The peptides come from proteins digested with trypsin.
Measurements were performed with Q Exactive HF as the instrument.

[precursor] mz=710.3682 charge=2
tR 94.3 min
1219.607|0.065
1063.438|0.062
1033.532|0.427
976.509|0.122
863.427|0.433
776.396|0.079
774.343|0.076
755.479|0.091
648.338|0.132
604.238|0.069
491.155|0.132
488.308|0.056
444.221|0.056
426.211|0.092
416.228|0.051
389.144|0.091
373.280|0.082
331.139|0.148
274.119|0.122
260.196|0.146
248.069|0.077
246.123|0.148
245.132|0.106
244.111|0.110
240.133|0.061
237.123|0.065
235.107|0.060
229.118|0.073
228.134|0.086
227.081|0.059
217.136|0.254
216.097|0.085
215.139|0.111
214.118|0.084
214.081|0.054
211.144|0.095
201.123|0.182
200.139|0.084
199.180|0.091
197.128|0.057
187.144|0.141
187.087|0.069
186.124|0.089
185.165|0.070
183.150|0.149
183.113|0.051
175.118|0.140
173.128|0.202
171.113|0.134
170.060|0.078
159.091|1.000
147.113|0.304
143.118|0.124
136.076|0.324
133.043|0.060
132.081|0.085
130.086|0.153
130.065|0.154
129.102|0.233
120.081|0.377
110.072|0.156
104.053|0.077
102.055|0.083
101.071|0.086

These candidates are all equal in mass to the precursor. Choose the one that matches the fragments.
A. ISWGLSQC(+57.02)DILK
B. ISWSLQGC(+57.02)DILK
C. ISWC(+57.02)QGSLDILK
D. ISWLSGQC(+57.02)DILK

Candidate A: ISWGLSQC(+57.02)DILK. b and y ions matched to peaks: 12 for A, 8 for B, 7 for C and 9 for D.

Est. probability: 0.99
Peak assignments: 101.071 is imm. Q | 129.102 is y1-H2O | 130.086 is y1-NH3 | 133.043 is imm. C(cam) | 143.118 is GL-CO internal | 147.113 is y1 | 159.091 is imm. W | 171.113 is GL internal | 173.128 is a2 | 183.113 is b2-H2O | 201.123 is b2 | 216.097 is SQ internal | 229.118 is DI internal | 246.123 is SW-CO internal | 260.196 is y2 | 274.119 is SW internal | 331.139 is SWG internal | 373.280 is y3 | 416.228 is a4 | 426.211 is b4-H2O | 444.221 is b4 | 488.308 is y4 | 491.155 is SQC(+57.02)D internal | 648.338 is y5 | 776.396 is y6 | 863.427 is y7 | 976.509 is y8 | 1033.532 is y9 | 1219.607 is y10